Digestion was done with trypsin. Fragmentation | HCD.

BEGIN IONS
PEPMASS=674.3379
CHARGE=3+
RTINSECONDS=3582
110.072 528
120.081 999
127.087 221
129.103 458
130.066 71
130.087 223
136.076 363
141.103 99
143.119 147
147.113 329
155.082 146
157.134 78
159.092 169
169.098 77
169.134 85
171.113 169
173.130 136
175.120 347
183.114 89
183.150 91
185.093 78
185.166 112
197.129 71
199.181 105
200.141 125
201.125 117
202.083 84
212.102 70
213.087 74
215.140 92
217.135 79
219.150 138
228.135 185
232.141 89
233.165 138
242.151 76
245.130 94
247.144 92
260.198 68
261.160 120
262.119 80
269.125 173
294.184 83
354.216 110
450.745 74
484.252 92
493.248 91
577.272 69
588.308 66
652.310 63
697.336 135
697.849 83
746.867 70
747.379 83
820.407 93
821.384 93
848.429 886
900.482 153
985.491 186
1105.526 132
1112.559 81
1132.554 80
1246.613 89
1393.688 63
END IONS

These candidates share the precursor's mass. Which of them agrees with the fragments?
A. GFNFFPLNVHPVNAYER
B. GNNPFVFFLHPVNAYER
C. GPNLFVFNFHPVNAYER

GPNLFVFNFHPVNAYER, choice C. Matched b and y ions per candidate: 5 for A, 5 for B and 13 for C.

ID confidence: 0.99
Annotated peaks: y1 175.120; y5 652.310; y7 848.429; y8 985.491; y8^2 493.248; y9 1132.554; y10 1246.613; y11 1393.688; y11^2 697.336; y12^2 746.867; y13^2 820.407; b2 155.082; b3 269.125; a2 127.087; PV-28 internal 169.134; PV internal 197.129; NL-28 internal 200.141; PN internal 212.102; FV-28 internal 219.150; NL internal 228.135; LF-28 internal 233.165; FV internal 247.144; LF internal 261.160; FN internal 262.119; Imm-H 110.072; Imm-F 120.081; Imm-Y 136.076